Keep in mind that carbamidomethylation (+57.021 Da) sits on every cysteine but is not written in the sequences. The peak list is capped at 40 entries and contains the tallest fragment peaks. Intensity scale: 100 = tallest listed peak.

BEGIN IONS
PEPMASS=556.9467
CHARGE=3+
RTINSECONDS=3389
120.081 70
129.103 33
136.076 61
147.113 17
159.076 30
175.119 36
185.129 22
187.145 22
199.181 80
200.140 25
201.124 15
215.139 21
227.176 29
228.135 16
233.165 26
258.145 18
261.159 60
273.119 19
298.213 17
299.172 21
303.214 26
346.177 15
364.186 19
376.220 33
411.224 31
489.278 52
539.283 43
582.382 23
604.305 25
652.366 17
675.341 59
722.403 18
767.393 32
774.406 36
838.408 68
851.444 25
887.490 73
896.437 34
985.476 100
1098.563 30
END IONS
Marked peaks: 129.10 [y(1)-H2O], 136.08 [immonium Y], 147.11 [y(1)], 258.15 [y(2)-NH3], 376.22 [y(3)], 539.28 [y(4)], 652.37 [y(5)], 767.39 [y(6)], 896.44 [y(7)]
Leading candidate: GSATEITLEDIYTQK, probable
Modified residues: none | Formula: C72H117N17O28 | Theoretical neutral mass: 1667.8254 Da | Explained intensity: 21% | Bond coverage: 6 of 14 | Measured neutral mass: 1667.818 Da | Order taken from the database: G1-L8, T13-Q14

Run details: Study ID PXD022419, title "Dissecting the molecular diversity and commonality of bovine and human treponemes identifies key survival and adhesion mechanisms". Sample conditions: organism: Treponema phagedenis; material: cell pellet. The digestion used trypsin. The measurements were made on Q Exactive.